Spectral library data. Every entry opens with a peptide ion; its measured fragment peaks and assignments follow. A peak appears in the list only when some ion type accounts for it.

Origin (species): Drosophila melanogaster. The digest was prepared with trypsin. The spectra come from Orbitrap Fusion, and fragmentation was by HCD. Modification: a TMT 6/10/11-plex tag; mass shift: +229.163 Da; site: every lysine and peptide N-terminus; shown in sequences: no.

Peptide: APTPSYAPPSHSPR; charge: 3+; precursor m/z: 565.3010
136.08 : 9999 "imm Y", 157.10 : 538 "int PS-CO", 167.08 : 1037 "int PS-H2O", 175.12 : 482 "y1", 185.09 : 779 "int PS", 195.11 : 256 "int PP", 199.11 : 231 "int PT", 225.10 : 610 "int SH", 230.17 : 1595 "intact tag", 248.64 : 806 "y4²⁺"
255.15 : 451 "y2-NH3", 272.17 : 1020 "y2", 273.21 : 959 "a1", 282.15 : 233 "int PPS", 292.15 : 569 "y5²⁺", 301.21 : 4057 "b1", 304.14 : 251 "int PSH-H2O", 322.15 : 239 "int PSH", 330.15 : 361 "int PSY-H2O", 331.67 : 347 "y6-H2O²⁺"
340.68 : 2854 "y6²⁺", 348.16 : 336 "int PSY", 359.21 : 1034 "y3", 380.20 : 237 "y7-H2O²⁺", 389.21 : 4270 "y7²⁺", 398.26 : 442 "b2", 409.18 : 588 "int PSHS", 419.21 : 312 "int PPSH", 471.32 : 820 "a3", 481.30 : 1363 "b3-H2O"
496.27 : 881 "y4", 499.31 : 6205 "b3", 506.24 : 549 "int PPSHS", 583.30 : 1583 "y5", 655.40 : 1133 "a5", 662.34 : 368 "y6-H2O", 663.32 : 268 "y6-NH3", 665.39 : 4765 "b5-H2O", 680.35 : 6137 "y6", 683.40 : 5312 "b5"
759.39 : 399 "y7-H2O", 760.37 : 580 "y7-NH3", 777.40 : 6015 "y7", 818.47 : 1337 "a6", 828.45 : 233 "b6-H2O", 846.46 : 1587 "b6", 848.44 : 716 "y8", 889.50 : 478 "a7", 917.50 : 820 "b7"
How sure: 99%

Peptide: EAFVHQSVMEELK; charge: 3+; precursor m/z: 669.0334
120.08 : 316 "imm F", 198.09 : 402 "int QS-H2O", 216.10 : 409 "int QS", 230.17 : 3872 "intact tag", 261.09 : 324 "int ME", 266.12 : 748 "int HQ", 297.16 : 374 "int QSV-H2O", 315.17 : 239 "int QSV", 331.22 : 529 "a1", 359.21 : 949 "b1"
376.28 : 4487 "y1", 390.13 : 250 "int MEE", 402.26 : 298 "a2", 407.23 : 2323 "b5²⁺", 430.25 : 2196 "b2", 471.26 : 2510 "b6²⁺", 489.36 : 2727 "y2", 505.77 : 2488 "b7-H2O²⁺", 514.77 : 2038 "b7²⁺", 549.32 : 1172 "a3"
555.30 : 643 "b8-H2O²⁺", 555.80 : 693 "b8-H2O²⁺ 13C", 564.31 : 241 "b8²⁺", 577.32 : 7099 "b3", 600.39 : 414 "y3-H2O", 618.40 : 2152 "y3", 648.39 : 1418 "a4", 676.39 : 9999 "b4", 729.44 : 568 "y4-H2O", 747.45 : 2452 "y4"
785.45 : 632 "a5", 813.45 : 1907 "b5", 878.49 : 3381 "y5", 977.55 : 948 "y6", 1064.59 : 1401 "y7", 1175.63 : 227 "y8-NH3", 1176.62 : 271 "y8-NH3 13C", 1192.65 : 255 "y8", 1193.65 : 273 "y8 13C"
How sure: 99%